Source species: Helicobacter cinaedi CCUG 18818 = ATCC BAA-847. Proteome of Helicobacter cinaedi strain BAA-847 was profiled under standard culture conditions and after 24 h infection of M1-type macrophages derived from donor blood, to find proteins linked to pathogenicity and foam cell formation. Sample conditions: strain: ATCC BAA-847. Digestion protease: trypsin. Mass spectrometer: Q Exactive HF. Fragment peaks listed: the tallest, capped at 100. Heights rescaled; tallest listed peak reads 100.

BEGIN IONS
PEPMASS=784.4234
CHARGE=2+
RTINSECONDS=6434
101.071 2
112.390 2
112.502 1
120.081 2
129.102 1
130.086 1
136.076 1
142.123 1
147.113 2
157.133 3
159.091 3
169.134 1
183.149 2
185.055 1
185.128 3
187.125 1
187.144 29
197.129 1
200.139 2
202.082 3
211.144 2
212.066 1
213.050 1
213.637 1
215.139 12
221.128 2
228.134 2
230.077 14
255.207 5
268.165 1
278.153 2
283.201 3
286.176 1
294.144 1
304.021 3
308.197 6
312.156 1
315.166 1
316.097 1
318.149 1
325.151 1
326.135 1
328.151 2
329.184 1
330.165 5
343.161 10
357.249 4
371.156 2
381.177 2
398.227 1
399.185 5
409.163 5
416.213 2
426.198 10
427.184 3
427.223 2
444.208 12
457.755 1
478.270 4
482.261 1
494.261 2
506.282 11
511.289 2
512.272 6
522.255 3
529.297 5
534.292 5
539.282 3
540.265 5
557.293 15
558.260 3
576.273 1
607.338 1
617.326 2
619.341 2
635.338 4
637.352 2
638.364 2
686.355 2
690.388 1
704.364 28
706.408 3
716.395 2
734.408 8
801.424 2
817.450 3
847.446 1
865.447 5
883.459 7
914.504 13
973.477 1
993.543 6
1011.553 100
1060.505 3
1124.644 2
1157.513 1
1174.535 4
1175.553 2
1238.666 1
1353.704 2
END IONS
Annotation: {"y1 +K": 147.113, "y2 +M": 278.153, "y4 +TV": 478.270, "y6 +PE": 704.364, "y7 +L": 817.450, "y8 +P": 914.504, "y8^2": 457.755, "y9 +P": 1011.553, "y9^2": 506.282, "y10 +L": 1124.644, "y12 +DN": 1353.704, "b2 +TI": 215.139, "b3 +D": 330.165, "b4 +N": 444.208, "b5 +L": 557.293, "y1-H2O": 129.102, "y1-NH3": 130.086, "y6-H2O": 686.355, "y9-H2O": 993.543, "b2-H2O": 197.129, "b3-H2O": 312.156, "b4-H2O": 426.198, "b4-NH3": 427.184, "b5-H2O": 539.282, "b5-NH3": 540.265, "b8-NH3": 847.446, "a2": 187.144, "a4": 416.213, "a5": 529.297, "int(LP-CO)": 183.149, "int(NL-CO)": 200.139, "int(DN-CO)": 202.082, "int(LP)": 211.144, "int(NL)": 228.134, "int(DN)": 230.077, "int(LPP)": 308.197, "int(PET)": 328.151, "int(IDN)": 343.161, "int(PPLPE)": 534.292, "int(PETVM)": 558.260, "int(PPLPET)": 635.338, "int(PLPETV)": 637.352}
Peptide call: TIDNLPPLPETVMK [firm]
Elemental formula: C70H118N16O22S; Theoretical neutral mass: 1566.8327 Da; Mass error: -0.3 ppm; Matched intensity: 72%; Observed mass: 1566.832 Da; Residues the ladder does not order: T1-I2, P9-E10, T11-V12